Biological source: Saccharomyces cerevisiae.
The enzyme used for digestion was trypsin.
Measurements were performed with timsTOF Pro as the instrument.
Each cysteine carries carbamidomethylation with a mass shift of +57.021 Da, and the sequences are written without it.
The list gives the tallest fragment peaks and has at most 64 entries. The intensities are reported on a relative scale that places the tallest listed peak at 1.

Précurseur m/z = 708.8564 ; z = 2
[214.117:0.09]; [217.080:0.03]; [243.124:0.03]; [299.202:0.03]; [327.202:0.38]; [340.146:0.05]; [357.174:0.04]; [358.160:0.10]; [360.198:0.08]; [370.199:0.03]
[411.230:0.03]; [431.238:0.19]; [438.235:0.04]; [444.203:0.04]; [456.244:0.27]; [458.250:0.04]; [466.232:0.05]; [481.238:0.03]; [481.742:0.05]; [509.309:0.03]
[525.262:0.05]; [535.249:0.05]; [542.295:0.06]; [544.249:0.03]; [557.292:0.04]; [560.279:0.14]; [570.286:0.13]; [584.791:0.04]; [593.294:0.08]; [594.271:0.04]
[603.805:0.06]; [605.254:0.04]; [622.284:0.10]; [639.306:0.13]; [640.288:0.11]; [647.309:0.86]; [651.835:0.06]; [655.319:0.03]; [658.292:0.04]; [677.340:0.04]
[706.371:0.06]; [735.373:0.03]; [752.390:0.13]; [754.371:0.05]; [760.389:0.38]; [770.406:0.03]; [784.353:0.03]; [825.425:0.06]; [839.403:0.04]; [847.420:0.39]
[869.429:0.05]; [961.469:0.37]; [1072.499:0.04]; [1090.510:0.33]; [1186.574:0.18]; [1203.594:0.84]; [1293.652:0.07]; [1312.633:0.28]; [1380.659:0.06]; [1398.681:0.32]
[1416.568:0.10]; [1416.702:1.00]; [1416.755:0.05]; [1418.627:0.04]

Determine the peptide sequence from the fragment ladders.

Precursor neutral mass is 1415.698 Da (m/z 708.8564, charge state 2+).

y series read C-terminus first; origin at water plus a proton (19.018):
y? 360.198: +341.180 = an unassigned stretch
y? 431.238: +71.040 = A
y? 560.279: +129.041 = E
y? 647.309: +87.030 = S
y? 760.389: +113.080 = L/I
y? 847.420: +87.031 = S
y? 961.469: +114.049 = N
y? 1090.510: +129.041 = E
y? 1203.594: +113.084 = L/I
The whole peptide (MH+) lies 213.11 above the last y ion, matching a gap (could be G + R, or N + V, in either order)

Start at 1.007 (a proton) and follow the b series from the N-terminus:
b2 214.117: +213.110 = a gap (could be G + R, or N + V, in either order)
b3 327.202: +113.085 = L/I
b4 456.244: +129.042 = E
b5 570.286: +114.042 = N
b7 770.406: +200.120 = a gap (could be L/I + S, or T + V, in either order)

These steps get as far as [gap 213.110]LENSLSEA[gap 341.180], leaving the gaps open. Read L as L or I.

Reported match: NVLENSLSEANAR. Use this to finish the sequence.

Gap 213.110 -> NV (213.111)
Gap 341.180 -> NAR (341.181)
Total: 1415.700 Da calculated, 1415.698 Da from the precursor.

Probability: 99%
Fragment matches: y3 (360.198), y4 (431.238), y5 (560.279), y6 (647.309), y7 (760.389), y8 (847.420), y9 (961.469), y9^2+ (481.238), y10 (1090.510), y11 (1203.594), y12^2+ (651.835), b2 (214.117), b3 (327.202), b4 (456.244), b5 (570.286), b7 (770.406), y10-18 (1072.499), y11-17 (1186.574), y11-18^2+ (593.294), b4-18 (438.235), b6-18 (639.306), b6-17 (640.288), b7-18 (752.390), a5 (542.295), prec (1416.702), int(SE) (217.080), int(LEN) (357.174)